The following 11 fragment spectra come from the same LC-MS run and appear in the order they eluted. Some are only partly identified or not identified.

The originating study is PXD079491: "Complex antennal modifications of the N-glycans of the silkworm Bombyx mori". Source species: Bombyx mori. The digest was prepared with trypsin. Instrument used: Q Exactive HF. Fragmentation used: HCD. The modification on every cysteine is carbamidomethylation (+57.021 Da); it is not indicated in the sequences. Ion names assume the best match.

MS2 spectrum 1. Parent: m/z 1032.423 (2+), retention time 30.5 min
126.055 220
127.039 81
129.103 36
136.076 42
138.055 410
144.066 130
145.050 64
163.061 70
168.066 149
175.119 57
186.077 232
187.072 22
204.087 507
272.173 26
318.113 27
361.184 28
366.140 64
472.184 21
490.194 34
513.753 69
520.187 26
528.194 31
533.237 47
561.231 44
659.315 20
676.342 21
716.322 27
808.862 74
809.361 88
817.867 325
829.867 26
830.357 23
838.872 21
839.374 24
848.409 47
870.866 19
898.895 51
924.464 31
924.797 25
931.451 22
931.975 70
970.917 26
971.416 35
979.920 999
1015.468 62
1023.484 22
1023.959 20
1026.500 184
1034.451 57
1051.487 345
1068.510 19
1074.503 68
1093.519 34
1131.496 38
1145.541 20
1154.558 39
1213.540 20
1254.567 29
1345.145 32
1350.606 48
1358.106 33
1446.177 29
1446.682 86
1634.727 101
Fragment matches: no ion series assigned
Ranking: no reliable match
Precursor neutral mass: 2062.831 Da

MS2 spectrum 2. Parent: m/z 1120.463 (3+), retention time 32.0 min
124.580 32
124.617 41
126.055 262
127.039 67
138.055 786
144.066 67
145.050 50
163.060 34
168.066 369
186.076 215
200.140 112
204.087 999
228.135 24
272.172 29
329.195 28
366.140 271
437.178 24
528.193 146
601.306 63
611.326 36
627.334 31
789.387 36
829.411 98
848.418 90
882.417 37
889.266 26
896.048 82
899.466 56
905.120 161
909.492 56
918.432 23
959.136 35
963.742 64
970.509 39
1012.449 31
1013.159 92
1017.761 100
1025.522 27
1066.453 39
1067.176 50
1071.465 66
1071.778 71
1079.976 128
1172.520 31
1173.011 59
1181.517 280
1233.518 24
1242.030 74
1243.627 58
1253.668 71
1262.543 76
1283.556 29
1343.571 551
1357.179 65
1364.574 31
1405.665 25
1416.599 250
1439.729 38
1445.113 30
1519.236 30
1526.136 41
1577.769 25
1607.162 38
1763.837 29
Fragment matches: no ion series assigned
Ranking: not identified
Precursor neutral mass: 3358.367 Da

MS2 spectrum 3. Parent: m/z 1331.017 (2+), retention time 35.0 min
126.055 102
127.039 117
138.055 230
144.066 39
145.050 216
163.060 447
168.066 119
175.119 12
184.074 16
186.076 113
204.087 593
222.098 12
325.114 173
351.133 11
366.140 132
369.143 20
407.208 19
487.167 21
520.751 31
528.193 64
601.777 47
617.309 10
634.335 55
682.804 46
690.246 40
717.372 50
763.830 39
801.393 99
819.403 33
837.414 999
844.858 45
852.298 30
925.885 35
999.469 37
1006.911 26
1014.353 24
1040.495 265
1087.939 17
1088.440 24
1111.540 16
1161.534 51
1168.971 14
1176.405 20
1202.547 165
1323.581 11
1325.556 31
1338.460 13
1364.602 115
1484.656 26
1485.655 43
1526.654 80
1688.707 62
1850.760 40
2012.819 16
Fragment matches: no ion series assigned
Ranking: unassigned
Precursor neutral mass: 2660.019 Da

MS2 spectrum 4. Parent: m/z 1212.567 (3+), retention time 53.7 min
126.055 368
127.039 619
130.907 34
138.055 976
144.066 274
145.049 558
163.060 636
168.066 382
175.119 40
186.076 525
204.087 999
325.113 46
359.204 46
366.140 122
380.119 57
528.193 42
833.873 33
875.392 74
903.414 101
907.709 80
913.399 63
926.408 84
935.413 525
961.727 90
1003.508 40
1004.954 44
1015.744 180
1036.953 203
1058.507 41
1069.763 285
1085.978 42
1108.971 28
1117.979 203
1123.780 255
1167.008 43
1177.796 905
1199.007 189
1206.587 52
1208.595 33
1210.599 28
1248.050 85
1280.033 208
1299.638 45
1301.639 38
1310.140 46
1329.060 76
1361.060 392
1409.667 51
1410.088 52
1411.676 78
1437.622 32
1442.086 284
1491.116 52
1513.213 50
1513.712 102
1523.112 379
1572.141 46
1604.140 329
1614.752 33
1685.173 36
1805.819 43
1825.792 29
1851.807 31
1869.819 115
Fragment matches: no ion series assigned
Ranking: unknown
Precursor neutral mass: 3634.679 Da

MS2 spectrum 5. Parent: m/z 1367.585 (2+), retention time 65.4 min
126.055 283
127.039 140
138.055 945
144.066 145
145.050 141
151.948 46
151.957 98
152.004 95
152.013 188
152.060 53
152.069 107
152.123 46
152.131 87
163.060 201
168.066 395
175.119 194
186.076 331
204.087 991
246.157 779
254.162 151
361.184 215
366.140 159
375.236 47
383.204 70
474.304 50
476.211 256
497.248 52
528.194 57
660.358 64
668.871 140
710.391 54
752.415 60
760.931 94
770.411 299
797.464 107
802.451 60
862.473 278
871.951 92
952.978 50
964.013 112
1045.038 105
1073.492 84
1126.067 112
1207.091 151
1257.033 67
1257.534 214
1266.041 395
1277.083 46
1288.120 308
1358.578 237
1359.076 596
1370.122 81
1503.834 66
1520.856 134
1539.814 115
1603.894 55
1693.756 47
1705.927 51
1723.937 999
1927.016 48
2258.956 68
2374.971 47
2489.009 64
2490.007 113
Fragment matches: no ion series assigned
Ranking: no confident match
Precursor neutral mass: 2733.155 Da

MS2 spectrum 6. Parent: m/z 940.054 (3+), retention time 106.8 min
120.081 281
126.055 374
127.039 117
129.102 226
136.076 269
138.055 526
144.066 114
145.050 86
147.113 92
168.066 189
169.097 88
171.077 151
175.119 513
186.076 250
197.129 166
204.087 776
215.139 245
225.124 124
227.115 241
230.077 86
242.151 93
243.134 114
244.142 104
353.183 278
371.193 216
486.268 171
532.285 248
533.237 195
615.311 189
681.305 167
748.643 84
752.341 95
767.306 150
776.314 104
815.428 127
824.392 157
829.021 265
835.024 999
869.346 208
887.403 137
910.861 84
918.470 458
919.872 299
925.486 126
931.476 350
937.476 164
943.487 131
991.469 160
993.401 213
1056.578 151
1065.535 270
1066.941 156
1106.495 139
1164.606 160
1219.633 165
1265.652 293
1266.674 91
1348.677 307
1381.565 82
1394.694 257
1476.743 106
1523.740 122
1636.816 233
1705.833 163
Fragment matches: no ion series assigned
Ranking: unknown
Precursor neutral mass: 2817.140 Da
Part of the spectrum fits: SRLEETVQLYEQTQR/2 at m/z 940.48, with y1 175.12, b2 244.14, b4 486.27, y4 532.29, b5 615.31, b7 815.43, y6 824.39, y7 937.48, b8 943.49, y8 1065.54, y9 1164.61, b10 1219.63, y10 1265.65, b11 1348.68, y11 1394.69, y12 1523.74, y13 1636.82, b14 1705.83

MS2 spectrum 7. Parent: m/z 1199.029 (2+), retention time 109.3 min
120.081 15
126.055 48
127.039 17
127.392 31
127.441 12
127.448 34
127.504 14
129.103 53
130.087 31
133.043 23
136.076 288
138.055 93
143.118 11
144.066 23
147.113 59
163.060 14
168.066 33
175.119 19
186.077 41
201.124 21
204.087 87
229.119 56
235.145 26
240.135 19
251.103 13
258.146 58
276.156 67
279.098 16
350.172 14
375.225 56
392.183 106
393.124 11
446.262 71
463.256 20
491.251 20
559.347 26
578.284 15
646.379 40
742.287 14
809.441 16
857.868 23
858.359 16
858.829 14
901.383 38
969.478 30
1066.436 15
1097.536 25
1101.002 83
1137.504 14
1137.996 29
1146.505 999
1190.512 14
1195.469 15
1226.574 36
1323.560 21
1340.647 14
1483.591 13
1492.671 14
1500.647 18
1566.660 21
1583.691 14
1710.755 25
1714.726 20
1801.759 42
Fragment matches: no ion series assigned
Ranking: no reliable match
Precursor neutral mass: 2396.043 Da

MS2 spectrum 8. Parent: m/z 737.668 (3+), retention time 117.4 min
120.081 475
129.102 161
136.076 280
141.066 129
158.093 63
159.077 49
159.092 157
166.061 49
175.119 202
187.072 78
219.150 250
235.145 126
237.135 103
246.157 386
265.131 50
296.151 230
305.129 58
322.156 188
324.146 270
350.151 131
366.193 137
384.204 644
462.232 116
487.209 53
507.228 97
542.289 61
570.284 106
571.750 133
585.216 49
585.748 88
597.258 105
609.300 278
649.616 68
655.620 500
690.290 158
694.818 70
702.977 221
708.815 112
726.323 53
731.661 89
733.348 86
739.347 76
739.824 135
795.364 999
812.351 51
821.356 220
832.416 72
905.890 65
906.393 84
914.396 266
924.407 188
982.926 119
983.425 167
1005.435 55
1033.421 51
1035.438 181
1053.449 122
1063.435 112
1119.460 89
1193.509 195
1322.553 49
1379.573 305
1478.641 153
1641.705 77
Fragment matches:
175.12 → y1
733.35 → y6
905.89 → y17 2+
1322.55 → b14
1478.64 → b15
739.82 → b15 2+
158.09 → y1-NH3
1379.57 → y12-NH3
690.29 → y12-NH3 2+
731.66 → prec-H2O 3+
136.08 → Imm-Y
906.39 → y17 2+ isotope
Ranking:
#1 STVLAGGDNGGYDDRDGEKER 30%
Precursor neutral mass: 2209.982 Da

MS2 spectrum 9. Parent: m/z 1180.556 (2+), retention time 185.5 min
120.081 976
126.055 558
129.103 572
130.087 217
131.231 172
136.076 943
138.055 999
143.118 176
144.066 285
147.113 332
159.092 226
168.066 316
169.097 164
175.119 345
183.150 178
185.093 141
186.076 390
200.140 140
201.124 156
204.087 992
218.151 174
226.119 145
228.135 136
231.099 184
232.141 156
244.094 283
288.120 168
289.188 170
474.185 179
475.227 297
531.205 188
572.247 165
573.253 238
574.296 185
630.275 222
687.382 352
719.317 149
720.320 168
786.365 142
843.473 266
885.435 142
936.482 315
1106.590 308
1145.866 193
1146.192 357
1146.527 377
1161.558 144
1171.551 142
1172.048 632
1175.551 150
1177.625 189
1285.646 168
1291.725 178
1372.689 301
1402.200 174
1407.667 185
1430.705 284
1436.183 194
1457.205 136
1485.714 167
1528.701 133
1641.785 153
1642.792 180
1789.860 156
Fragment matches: no ion series assigned
Ranking: none found
Precursor neutral mass: 2359.097 Da

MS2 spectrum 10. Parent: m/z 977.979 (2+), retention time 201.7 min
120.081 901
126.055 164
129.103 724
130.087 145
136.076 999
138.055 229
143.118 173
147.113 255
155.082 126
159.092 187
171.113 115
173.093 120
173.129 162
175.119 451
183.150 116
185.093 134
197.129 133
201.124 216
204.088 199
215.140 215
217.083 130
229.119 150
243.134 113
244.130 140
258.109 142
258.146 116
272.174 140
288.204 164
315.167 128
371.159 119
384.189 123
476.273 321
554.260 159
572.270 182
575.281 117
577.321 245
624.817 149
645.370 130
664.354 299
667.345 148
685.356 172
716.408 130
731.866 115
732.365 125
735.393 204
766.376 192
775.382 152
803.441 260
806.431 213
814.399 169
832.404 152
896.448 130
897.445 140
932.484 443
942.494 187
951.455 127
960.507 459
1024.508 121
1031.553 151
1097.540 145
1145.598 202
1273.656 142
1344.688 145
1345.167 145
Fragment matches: no ion series assigned
Ranking: unassigned
Precursor neutral mass: 1953.943 Da

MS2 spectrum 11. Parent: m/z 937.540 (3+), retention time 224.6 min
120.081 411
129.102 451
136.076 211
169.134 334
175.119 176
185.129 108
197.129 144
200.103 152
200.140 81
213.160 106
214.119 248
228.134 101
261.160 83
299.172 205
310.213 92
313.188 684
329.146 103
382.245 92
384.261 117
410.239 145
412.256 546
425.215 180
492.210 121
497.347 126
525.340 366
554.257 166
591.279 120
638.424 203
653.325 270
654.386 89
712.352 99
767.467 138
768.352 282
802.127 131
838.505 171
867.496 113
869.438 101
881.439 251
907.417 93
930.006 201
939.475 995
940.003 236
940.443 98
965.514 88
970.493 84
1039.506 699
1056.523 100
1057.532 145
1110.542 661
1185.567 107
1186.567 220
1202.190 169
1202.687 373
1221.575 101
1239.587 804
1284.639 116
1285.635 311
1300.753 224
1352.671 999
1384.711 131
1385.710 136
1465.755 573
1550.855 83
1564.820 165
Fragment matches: no ion series assigned
Ranking: no peptide assigned
Precursor neutral mass: 2809.598 Da
Part of the spectrum fits: AGAEYVVESTGVFTTTDK/2 at m/z 937.96, with b3 200.10, b4 329.15, b5 492.21, b6 591.28, y6 712.35, y10 1056.52, y11 1185.57, y12 1284.64